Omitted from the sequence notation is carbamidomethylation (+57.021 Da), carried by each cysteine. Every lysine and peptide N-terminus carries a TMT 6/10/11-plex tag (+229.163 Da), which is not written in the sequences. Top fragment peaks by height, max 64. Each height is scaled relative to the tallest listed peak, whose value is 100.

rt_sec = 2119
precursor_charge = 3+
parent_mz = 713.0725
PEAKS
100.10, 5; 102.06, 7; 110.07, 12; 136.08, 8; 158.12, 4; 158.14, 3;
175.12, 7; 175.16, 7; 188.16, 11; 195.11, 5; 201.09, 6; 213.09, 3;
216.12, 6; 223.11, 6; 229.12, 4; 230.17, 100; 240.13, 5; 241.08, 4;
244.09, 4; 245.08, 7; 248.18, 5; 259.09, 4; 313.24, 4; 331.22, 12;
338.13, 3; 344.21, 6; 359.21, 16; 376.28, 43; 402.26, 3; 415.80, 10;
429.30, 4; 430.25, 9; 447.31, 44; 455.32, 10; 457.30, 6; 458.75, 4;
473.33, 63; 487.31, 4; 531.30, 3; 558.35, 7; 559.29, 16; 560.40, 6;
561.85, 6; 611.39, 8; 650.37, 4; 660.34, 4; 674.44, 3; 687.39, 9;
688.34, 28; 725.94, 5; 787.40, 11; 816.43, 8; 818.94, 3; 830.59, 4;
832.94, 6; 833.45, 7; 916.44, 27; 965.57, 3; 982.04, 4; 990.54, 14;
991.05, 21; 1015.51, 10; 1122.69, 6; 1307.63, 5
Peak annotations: y1+ = 376.28, y2+ = 473.33, y3+ = 830.59, y3++ = 415.80, y5+ = 1122.69, y5++ = 561.85, y6++ = 611.39, b1+ = 359.21, b2+ = 430.25, b3+ = 559.29, b4+ = 688.34, b5+ = 787.40, b6+ = 916.44, b7+ = 1015.51, b9+ = 1307.63, b10++ = 832.94, y2-H2O+ = 455.32, a1+ = 331.22, a2+ = 402.26, a3+ = 531.30, a4+ = 660.34, AE internal = 201.09, EV internal = 229.12, EE-H2O internal = 241.08, EE internal = 259.09, EK internal = 487.31, YEK internal = 650.37, imm. E = 102.06, imm. Y = 136.08, cleaved tag = 230.17, b10++ isotope = 833.45
Suggested sequence: EAEEVEVYEKPK
Est. probability: 99%
Modifications: only the fixed ones
Chemical formula: C88[13C]12H160N17[15N]3O30
Theoretical neutral mass: 2136.1923 Da
Precursor error: +1.6 ppm
Cleavages seen: 10 of 11
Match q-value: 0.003
Protein match: Titin (Ttn, A2ASS6)
Location: 11360-11371
Observed mass: 2136.196 Da
Termini: one end was not made by the enzyme
Residues whose order the peaks leave open: Y8-E9

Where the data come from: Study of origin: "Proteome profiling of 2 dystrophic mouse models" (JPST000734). Source organism: Mus musculus. Conditions of this sample: strain: C57BL/6 background; material: tibialis anterior muscle; health: mixed: healthy and Duchenne muscular dystrophy models; multiplexed genotypes: wild type, mdx, mdx52 (3 mice each); fraction: IEF fraction 41. Digestion: trypsin. The fragmentation method was HCD, and the measurements were made on Q Exactive.